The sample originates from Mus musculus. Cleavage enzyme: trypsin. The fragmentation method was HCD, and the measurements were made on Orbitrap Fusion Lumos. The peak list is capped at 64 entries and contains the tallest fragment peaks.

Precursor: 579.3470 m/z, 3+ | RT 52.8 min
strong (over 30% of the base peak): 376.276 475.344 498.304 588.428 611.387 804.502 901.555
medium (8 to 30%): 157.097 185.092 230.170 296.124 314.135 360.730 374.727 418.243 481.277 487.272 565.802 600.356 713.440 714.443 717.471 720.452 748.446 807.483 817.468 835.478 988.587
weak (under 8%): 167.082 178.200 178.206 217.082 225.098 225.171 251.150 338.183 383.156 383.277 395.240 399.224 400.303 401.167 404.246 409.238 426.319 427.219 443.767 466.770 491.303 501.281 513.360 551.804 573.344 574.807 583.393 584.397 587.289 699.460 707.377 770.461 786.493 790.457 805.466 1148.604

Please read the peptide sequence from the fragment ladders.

In neutral form, the 3+ precursor at m/z 579.3470 has a mass of 1735.019 Da.

y ladder (C-terminus first), start = water + proton (19.018):
y1 376.276: +357.258 = K(+229.16)
y2 475.344: +99.068 = V
y3 588.428: +113.084 = L/I
y4 717.471: +129.043 = E
y5 804.502: +87.031 = S
y6 901.555: +97.053 = P
y7 988.587: +87.032 = S
Gap between the last y ion and the whole peptide (MH+): 747.44 = unidentified residues

b series, read from the N-terminus, starting from a proton (1.007):
b 383.277: +382.270 = unidentified residues
b 498.304: +115.027 = D
b 611.387: +113.083 = L/I
b 748.446: +137.059 = H
b 835.478: +87.032 = S
b 1148.604: +313.126 = unidentified residues
Spacing between the final b ion and MH+ minus water: 569.41 = unidentified residues

Partial sequence: (382.270 Da)DLHSPSELVK[+229.1629]. L = Leu or Ile.

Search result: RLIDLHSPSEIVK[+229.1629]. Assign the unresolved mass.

382.270 Da is RLI, whose residues add up to 382.269.
Whole peptide: calculated 1735.020 Da, measured 1735.019.

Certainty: almost certain, 99%
Fragment matches:
| m/z | ion |
|---|---|
| 498.304 | b4 |
| 611.387 | b5 |
| 475.344 | y2 |
| 376.276 | y1 |
| 901.555 | y6 |
| 804.502 | y5 |
| 588.428 | y3 |
| 717.471 | y4 |
| 230.170 | whole tag |
| 748.446 | b6 |
| 835.478 | b7 |
| 807.483 | a7 |
| 720.452 | a6 |
| 481.277 | b4-NH3 |
| 418.243 | b7²⁺ |
| 374.727 | b6²⁺ |
| 314.135 | internal PSE |
| 988.587 | y7 |
| 296.124 | internal PSE-H2O |
| 817.468 | b7-H2O |
| 565.802 | b10-H2O²⁺ |
| 157.097 | internal SP-CO |
| 185.092 | internal SP |
| 251.150 | internal LH |
| 699.460 | y4-H2O |
| 409.238 | b7-H2O²⁺ |
| 786.493 | y5-H2O |
| 583.393 | a5 |
| 427.219 | internal PSEI |
| 501.281 | b9-H2O²⁺ |
| 574.807 | b10²⁺ |
| 573.344 | prec-H2O³⁺ |
| 217.082 | internal SE |
| 167.082 | internal SP-H2O |
| 466.770 | b8²⁺ |
| 383.277 | b3 |
| 225.098 | internal HS |
| 1148.604 | b10 |
| 338.183 | internal LHS |
| 401.167 | internal SPSE |